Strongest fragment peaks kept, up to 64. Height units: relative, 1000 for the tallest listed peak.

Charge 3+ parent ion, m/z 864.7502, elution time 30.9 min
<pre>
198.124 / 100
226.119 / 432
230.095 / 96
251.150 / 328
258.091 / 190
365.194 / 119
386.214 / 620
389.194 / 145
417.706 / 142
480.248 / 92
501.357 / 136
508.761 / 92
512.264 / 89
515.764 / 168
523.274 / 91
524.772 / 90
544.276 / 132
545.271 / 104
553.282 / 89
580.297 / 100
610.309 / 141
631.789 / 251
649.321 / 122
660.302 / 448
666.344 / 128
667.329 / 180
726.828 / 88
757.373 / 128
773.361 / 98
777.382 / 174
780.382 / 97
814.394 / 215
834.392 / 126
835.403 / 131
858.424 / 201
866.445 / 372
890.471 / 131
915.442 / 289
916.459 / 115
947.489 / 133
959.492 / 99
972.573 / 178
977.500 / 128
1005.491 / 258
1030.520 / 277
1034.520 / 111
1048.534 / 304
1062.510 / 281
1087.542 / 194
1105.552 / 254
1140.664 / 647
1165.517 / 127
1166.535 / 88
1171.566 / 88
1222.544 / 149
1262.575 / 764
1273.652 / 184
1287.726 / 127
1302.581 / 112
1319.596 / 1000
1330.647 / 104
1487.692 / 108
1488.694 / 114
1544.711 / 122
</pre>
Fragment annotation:
| m/z | ion |
|---|---|
| 386.21 | y3 +PNR |
| 580.30 | y4 +H(+57.02) |
| 667.33 | y5 +S |
| 814.39 | y6 +F |
| 915.44 | y7 +T |
| 1062.51 | y8 +F |
| 1222.54 | y9 +C(+57.02) |
| 1319.60 | y10 +P |
| 660.30 | y10(2+) |
| 1544.71 | y12 +PQ |
| 1171.57 | y19(2+) |
| 251.15 | b2 +LH |
| 365.19 | b3 +N |
| 512.26 | b4 +F |
| 649.32 | b5 +H |
| 777.38 | b6 +Q |
| 389.19 | b6(2+) |
| 890.47 | b7 +L |
| 977.50 | b8 +S |
| 1048.53 | b9 +A |
| 524.77 | b9(2+) |
| 1273.65 | b11 +PQ |
| 1302.58 | y10-17 |
| 959.49 | b8-18 |
| 480.25 | b8-18(2+) |
| 1030.52 | b9-18 |
| 515.76 | b9-18(2+) |
| 198.12 | PQ-28 internal |
| 226.12 | PQ internal |
| 230.10 | PC(+57.02)-28 internal |
| 258.09 | PC(+57.02) internal |
Candidates:
1. LHNFHQLSAPQPC(+57.02)FTFSH(+57.02)PNR (70%)
Neutral mass: 2591.229 Da

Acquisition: Organism of origin: Homo sapiens. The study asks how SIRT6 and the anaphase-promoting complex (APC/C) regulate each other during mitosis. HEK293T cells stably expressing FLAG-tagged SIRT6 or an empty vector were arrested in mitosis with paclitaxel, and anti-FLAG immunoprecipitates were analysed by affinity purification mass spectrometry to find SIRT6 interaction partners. Recorded for this sample: strain: HEK293T; material: cells; treatment: paclitaxel (mitotic arrest); time: mitosis; medium: DMEM with 10% fetal bovine serum; extract: anti-FLAG immunoprecipitation, in-gel digest. Digestion was done with trypsin. Note that the data were acquired on Q Exactive HF with HCD fragmentation.